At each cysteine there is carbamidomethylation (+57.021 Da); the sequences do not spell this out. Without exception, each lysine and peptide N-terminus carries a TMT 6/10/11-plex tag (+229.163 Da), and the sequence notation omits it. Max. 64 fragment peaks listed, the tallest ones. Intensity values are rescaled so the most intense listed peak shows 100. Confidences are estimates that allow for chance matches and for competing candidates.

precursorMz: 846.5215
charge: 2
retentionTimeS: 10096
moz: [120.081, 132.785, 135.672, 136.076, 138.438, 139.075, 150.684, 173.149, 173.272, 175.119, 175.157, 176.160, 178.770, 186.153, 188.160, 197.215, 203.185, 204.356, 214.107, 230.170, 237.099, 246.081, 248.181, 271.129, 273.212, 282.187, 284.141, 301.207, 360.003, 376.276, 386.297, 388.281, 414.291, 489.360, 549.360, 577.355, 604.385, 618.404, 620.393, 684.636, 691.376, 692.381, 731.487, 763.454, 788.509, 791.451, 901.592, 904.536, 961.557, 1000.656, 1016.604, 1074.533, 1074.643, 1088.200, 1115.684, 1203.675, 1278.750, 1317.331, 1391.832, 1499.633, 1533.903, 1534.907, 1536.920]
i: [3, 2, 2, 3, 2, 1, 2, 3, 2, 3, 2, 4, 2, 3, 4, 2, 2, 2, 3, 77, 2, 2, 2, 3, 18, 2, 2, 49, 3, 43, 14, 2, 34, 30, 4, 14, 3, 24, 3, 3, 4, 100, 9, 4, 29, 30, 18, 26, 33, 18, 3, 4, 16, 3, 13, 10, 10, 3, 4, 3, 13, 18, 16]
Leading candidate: ALYDVLGIELK
Certainty: 99%
Close rivals: n/a
Mods: only the fixed ones
Calculated monoisotopic mass: 1691.0275 Da
Precursor error: +0.6 ppm
Explained intensity: 82%
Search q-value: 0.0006
Specificity: one end was not made by the enzyme
Order not fixed by the main ion series: none
Peak assignments:
ion	m/z
imm(Y)	136.076
intact tag	230.170
a(1)	273.212
b(1)	301.207
y(1)	376.276
a(2)	386.297
b(2)	414.291
y(2)	489.360
a(3)	549.360
b(3)	577.355
y(3)	618.404
b(4)	692.381
y(4)	731.487
a(5)	763.454
y(5)	788.509
b(5)	791.451
y(6)	901.592
b(6)	904.536
b(7)	961.557
y(7)	1000.656
b(8)	1074.643
y(8)	1115.684
b(9)	1203.675
y(9)	1278.750
y(10)	1391.832

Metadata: The specimen is from Homo sapiens. The sample: material: lung tissue; clinical group: never-smoker lung adenocarcinoma without EGFR or ALK alteration; extract: tryptic peptides, high-pH reversed-phase fraction, global proteome; fraction: 12. Enzyme used for proteolysis: trypsin. The spectra come from Q Exactive, and fragmentation was by HCD.